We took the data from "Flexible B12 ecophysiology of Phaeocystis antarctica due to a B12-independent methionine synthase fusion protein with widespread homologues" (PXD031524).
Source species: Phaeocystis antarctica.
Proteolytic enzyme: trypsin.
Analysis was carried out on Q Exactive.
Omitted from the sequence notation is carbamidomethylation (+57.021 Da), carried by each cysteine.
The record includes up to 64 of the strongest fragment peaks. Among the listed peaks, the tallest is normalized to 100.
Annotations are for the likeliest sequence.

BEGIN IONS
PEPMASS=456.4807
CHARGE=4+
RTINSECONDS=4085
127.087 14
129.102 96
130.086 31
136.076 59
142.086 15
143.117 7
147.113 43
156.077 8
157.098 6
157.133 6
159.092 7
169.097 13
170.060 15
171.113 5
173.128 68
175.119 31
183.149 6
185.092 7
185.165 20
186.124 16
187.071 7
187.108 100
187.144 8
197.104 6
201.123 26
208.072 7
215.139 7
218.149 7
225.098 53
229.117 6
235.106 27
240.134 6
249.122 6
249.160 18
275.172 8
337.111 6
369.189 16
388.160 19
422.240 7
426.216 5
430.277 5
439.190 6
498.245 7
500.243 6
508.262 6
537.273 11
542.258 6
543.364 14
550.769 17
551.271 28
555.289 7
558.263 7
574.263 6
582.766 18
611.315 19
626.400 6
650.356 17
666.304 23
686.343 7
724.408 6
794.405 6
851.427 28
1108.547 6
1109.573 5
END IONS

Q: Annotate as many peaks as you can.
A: 147.113 y1, 218.149 y2, 275.172 y3, 422.240 y4, 551.271 y5, 666.304 y6, 794.405 y7, 851.427 y8, 426.216 y8(2+), 1108.547 y11, 439.190 b4, 129.102 y1-H2O, 130.086 y1-NH3, 201.123 y2-NH3, 187.108 a2, 388.160 internal-SHY, 136.076 immonium Y

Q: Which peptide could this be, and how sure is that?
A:
1. DVSHYIGSIGKDEFGAK: 0.99

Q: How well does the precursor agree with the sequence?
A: That is an error of +2.2 ppm, since the calculated m/z is 456.4797.

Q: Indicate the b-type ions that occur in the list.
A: b4.